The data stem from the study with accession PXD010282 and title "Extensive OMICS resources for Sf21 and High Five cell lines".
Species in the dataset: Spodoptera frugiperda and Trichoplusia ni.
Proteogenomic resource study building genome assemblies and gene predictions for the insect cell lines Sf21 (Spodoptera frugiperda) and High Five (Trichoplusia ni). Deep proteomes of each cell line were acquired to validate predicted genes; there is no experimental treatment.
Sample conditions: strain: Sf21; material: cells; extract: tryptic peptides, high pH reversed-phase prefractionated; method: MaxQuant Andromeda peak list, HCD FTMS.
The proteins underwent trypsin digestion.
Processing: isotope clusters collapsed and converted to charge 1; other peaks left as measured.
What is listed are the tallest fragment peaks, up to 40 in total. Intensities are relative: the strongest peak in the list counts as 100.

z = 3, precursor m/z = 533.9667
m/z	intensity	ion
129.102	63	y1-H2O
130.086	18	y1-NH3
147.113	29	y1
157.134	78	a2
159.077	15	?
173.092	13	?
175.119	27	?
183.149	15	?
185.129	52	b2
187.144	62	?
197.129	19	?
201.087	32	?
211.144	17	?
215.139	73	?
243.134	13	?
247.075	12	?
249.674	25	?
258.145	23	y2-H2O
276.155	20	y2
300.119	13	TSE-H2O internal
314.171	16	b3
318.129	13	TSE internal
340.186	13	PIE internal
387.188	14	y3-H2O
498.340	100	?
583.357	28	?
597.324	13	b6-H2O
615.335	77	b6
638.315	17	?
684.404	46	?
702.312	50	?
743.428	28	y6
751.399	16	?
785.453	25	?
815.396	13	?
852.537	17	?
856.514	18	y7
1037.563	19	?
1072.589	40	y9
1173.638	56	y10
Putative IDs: {"LAEITSEIKPIEEK": "secure, 99%"}
Modifications: none | Molecular formula: C71H122N16O25 | Mass error: +1.0 ppm | Intensity explained: 47% | Backbone bonds with an ion: 9 of 13 | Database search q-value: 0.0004 | Order not shown by the fragments: L1-A2, K9-E12